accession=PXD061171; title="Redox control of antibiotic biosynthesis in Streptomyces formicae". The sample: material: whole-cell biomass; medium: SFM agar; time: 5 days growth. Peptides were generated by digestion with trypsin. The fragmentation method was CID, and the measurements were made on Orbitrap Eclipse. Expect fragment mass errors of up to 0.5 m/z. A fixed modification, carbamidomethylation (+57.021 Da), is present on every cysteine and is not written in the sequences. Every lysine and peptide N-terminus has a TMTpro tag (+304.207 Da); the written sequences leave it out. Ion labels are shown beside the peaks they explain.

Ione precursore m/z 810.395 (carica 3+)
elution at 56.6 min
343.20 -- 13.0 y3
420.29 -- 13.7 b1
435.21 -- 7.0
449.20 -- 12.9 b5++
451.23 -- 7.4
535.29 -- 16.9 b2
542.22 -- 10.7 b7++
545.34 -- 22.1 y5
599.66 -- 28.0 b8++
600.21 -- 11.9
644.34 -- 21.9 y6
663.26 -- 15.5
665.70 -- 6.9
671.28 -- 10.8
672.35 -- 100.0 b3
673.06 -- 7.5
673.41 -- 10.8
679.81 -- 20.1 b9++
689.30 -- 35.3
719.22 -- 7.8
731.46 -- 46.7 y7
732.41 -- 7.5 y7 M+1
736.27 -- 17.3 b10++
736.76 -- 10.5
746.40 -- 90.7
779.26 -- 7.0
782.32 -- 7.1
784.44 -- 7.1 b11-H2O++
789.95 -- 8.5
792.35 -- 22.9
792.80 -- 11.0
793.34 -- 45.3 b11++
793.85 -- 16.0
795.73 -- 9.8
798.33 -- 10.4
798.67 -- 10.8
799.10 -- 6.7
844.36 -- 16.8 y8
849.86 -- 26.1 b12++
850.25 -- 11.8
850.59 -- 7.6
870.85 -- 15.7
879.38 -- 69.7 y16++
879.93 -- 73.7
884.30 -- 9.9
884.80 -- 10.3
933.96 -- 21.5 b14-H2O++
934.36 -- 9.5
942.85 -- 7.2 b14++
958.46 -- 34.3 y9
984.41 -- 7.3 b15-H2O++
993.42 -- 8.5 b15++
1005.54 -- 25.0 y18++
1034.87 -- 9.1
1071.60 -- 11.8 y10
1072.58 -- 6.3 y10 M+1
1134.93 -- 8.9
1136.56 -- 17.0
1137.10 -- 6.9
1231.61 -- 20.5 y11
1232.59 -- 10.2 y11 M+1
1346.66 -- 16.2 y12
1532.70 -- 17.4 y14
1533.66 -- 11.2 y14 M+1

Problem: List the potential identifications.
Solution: DDHPQGEDCLNLSVTTPAR (99%)

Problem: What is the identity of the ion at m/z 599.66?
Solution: The ion b8++ gives the peak at m/z 599.66; it corresponds to the first 8 residues (DDHPQGED), charge 2+.

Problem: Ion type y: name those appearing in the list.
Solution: y3, y5, y6, y7, y8, y9, y10, y11, y12, y14, y16 and y18.